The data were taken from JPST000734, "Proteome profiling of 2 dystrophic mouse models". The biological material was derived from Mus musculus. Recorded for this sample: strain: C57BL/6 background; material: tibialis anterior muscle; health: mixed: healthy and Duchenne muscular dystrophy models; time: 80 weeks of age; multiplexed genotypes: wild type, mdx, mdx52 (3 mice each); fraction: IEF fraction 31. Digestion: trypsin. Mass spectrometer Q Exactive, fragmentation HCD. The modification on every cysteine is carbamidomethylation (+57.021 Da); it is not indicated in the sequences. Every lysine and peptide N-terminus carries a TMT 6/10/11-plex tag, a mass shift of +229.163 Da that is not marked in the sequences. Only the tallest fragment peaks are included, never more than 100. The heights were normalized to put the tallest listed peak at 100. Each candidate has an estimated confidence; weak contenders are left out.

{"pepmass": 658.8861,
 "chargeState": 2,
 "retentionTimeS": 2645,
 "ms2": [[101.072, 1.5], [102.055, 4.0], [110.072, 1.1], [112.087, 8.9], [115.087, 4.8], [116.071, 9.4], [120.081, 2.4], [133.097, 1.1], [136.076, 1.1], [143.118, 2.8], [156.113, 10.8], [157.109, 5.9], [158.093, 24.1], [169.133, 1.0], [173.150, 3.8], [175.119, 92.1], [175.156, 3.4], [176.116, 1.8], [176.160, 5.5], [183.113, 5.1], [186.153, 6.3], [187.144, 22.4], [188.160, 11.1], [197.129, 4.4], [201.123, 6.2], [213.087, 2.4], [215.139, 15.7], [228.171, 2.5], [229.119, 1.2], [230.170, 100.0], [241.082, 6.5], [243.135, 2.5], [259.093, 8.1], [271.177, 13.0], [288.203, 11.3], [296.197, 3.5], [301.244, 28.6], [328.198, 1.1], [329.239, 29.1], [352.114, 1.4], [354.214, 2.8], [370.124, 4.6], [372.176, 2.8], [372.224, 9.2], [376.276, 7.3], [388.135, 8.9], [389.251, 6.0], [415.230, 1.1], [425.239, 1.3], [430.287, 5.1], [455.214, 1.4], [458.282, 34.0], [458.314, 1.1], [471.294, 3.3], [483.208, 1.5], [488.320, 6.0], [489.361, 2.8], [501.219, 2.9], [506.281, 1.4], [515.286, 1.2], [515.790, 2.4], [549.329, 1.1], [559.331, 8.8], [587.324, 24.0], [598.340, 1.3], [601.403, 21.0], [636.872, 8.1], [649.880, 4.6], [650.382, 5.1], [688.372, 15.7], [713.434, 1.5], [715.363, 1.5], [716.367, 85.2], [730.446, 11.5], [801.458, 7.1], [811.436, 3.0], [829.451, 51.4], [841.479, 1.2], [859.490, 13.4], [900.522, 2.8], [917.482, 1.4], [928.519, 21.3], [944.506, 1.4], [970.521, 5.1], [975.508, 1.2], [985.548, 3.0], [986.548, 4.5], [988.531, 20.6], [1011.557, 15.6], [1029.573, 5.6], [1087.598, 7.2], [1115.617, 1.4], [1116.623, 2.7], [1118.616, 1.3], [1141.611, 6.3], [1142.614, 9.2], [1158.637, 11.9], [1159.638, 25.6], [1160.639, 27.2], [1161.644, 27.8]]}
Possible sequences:
- VEEEIVTLR, 0.99
Matched intensity: 76%
Source protein: Tumor protein D54 (Tpd52l2, Q9CYZ2)
Protein positions: 56-64
Taxon: Mus musculus
Annotation: 230.170 is whole tag, 175.119 is y1, 716.367 is b4, 829.451 is b5, 458.282 is b2, 329.239 is b1, 301.244 is a1, 158.093 is y1-NH3, 587.324 is b3, 187.144 is internal TL-CO, 928.519 is b6, 601.403 is y5, 988.531 is y8, 688.372 is a4, 215.139 is internal TL, 1011.557 is b7-H2O, 859.490 is y7, 271.177 is y2-NH3, 730.446 is y6, 288.203 is y2, 372.224 is y3-NH3, 112.087 is imm R-NH3, 388.135 is internal EEE, 559.331 is a3, 259.093 is internal EE, 801.458 is a5, 241.082 is internal EE-H2O, 201.123 is internal VT, 488.320 is y4, 389.251 is y3, 157.109 is y1-H2O, 1029.573 is b7, 183.113 is internal VT-H2O, 970.521 is y8-H2O, 650.382 is precursor-H2O^2+i, 430.287 is a2, 370.124 is internal EEE-H2O, 649.880 is precursor-H2O^2, 197.129 is internal TL-H2O, 102.055 is imm E, 471.294 is y4-NH3, 811.436 is b5-H2O, 501.219 is internal EEEI, 372.176 is internal EEI, 900.522 is a6, 243.135 is internal EI, 841.479 is y7-H2O